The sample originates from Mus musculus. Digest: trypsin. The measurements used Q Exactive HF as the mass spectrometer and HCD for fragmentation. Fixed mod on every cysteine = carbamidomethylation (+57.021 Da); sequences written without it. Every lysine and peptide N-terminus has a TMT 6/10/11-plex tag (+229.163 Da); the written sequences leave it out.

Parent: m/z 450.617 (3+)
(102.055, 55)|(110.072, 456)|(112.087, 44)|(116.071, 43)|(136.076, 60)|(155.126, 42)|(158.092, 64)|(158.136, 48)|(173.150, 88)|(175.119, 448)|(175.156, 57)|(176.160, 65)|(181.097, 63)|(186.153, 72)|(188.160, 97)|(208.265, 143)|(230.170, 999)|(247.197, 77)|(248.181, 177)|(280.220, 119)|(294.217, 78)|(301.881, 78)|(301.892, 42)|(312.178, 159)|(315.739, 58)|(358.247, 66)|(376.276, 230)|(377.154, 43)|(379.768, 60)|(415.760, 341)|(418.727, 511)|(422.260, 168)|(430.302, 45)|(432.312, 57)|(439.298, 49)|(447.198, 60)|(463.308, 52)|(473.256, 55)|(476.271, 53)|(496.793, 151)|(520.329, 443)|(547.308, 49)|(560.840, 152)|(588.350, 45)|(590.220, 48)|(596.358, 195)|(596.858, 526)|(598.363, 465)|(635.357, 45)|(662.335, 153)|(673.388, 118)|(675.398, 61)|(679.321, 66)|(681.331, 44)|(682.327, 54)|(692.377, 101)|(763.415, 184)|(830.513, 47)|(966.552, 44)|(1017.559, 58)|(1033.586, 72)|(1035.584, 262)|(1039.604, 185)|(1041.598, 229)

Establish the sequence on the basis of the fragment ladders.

The precursor's neutral mass is 1348.829 Da, given m/z 450.617 and charge 3+.

y ladder as read from the C-terminus, with water plus a proton (19.018) as the base:
y1 376.276: +357.258 = K(+229.16)
y2 463.308: +87.032 = S
y3 520.329: +57.021 = G
y4 635.357: +115.028 = D
y5 692.377: +57.020 = G
y6 763.415: +71.038 = A
From the final y ion to the whole peptide (MH+): 586.42 = K(+229.16) with the terminal +229.16

The sequence assigned to this spectrum is KAGDGSK, and its computed mass is 1348.828 Da.

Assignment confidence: 99%
Ion assignments: 230.170 = tag ion, 294.217 = b(1)^2+, 358.247 = b(3)^2+, 376.276 = y(1), 415.760 = b(4)^2+, 463.308 = y(2), 520.329 = y(3), 635.357 = y(4), 692.377 = y(5), 763.415 = y(6), 830.513 = b(4)